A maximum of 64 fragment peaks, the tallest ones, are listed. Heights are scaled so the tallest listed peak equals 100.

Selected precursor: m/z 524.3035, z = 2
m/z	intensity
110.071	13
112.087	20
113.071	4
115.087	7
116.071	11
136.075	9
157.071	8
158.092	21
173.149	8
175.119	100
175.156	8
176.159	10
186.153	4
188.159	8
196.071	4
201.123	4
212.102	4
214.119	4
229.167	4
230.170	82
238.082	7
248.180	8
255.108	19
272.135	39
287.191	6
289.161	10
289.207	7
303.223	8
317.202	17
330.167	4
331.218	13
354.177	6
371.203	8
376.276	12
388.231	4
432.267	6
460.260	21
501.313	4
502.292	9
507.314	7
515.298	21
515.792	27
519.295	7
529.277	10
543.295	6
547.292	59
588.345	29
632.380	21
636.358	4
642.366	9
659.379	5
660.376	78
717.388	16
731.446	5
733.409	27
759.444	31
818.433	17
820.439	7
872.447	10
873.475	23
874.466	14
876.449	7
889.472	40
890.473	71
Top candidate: (+229.16)-TESLVNR
Estimated confidence: 99%
Chemical formula: C41[13C]4H79N12[15N]O15; Precursor error: +0.1 ppm; Intensity explained: 61%; Bonds covered: 6 of 6; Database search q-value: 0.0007; Measured neutral mass: 1046.592 Da; Specificity: one end was not made by the enzyme; Order taken from the database: none
Identified fragments: 175.119 is y(1), 230.170 is intact tag, 660.376 is b(4), 547.292 is b(3), 272.135 is y(2)-NH3, 759.444 is b(5), 588.345 is y(5), 515.792 is p-NH3²⁺, 632.380 is a(4), 515.298 is p-H2O²⁺, 158.092 is y(1)-NH3, 460.260 is b(2), 112.087 is imm(R-NH3), 717.388 is y(6), 331.218 is b(1), 289.161 is y(2), 529.277 is b(3)-H2O, 642.366 is b(4)-H2O, 303.223 is a(1), 371.203 is y(3)-NH3, 519.295 is a(3), 432.267 is a(2), 731.446 is a(5), 214.119 is int(VN), 388.231 is y(3), 201.123 is int(SL), 501.313 is y(4), 330.167 is int(ESL)

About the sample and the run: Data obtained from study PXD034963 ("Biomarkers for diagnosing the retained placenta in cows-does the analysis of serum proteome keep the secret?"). The specimen is from Bos taurus. The study asked whether the serum proteome of dairy cows reveals biomarkers of retained placenta. Serum collected 12-24 h after calving from 9 cows with retained placenta and 6 with physiologic puerperium was compared by TMT-labelled LC-MS/MS, with each run holding five samples plus a pooled internal standard. Experimental condition: material: serum; time: 12-24 h after calving; mixed groups: retained placenta and physiologic puerperium samples plus pooled internal standard. Protease for the digest: trypsin. Instrument of acquisition: Q Exactive.